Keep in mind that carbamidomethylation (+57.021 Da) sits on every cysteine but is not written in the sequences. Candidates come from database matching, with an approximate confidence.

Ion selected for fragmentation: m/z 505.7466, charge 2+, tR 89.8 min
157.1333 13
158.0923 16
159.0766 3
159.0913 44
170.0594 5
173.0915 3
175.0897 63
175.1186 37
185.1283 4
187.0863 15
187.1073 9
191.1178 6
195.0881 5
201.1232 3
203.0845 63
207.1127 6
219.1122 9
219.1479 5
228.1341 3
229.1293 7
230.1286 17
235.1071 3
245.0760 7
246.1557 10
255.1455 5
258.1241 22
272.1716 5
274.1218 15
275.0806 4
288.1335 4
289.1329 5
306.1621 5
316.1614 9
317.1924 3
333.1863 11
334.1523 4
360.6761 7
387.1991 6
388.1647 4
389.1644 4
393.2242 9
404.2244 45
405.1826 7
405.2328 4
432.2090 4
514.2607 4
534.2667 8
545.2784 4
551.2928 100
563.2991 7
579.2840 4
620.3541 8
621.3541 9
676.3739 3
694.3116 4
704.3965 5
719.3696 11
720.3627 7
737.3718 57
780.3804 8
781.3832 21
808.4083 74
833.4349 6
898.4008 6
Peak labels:
| m/z | ion |
|---|---|
| 175.1186 | y1 +R |
| 246.1557 | y2 +A |
| 333.1863 | y3 +S |
| 404.2244 | y4 +A |
| 551.2928 | y5 +F |
| 737.3718 | y6 +W |
| 808.4083 | y7 +A |
| 203.0845 | b2 +AM |
| 274.1218 | b3 +A |
| 158.0923 | y1-17 |
| 229.1293 | y2-17 |
| 316.1614 | y3-17 |
| 387.1991 | y4-17 |
| 534.2667 | y5-17 |
| 360.6761 | y6-17^2+ |
| 175.0897 | a2 |
| 159.0766 | int. AS |
| 191.1178 | int. FA-28 |
| 219.1122 | int. FA |
| 230.1286 | int. AW-28 |
| 258.1241 | int. AW |
| 306.1621 | int. WF-28 |
| 334.1523 | int. WF |
| 389.1644 | int. MAW |
| 159.0913 | imm W |
Shortlist:
1) AMAWFASAR, 0.99
Mods: none | Elemental formula: C46H67N13O11S | Intensity explained: 73% | Bonds covered: 7 of 8 | Precursor neutral mass: 1009.479 Da | Order taken from the database: A1-M2
Further peaks fit a co-eluting peptide: GGICNLFAR/2 at m/z 504.26, with b3 228.1341, b4 388.1647, y3 393.2242, y5 620.3541, y6 780.3804

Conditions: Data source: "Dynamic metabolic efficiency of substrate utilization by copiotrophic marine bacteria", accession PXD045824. The study covers Alteromonas macleodii and Ruegeria pomeroyi DSS-3. Experimental condition: strain: DSS-3; material: cells; medium: acetate. Digested with trypsin. MS used: Orbitrap Fusion.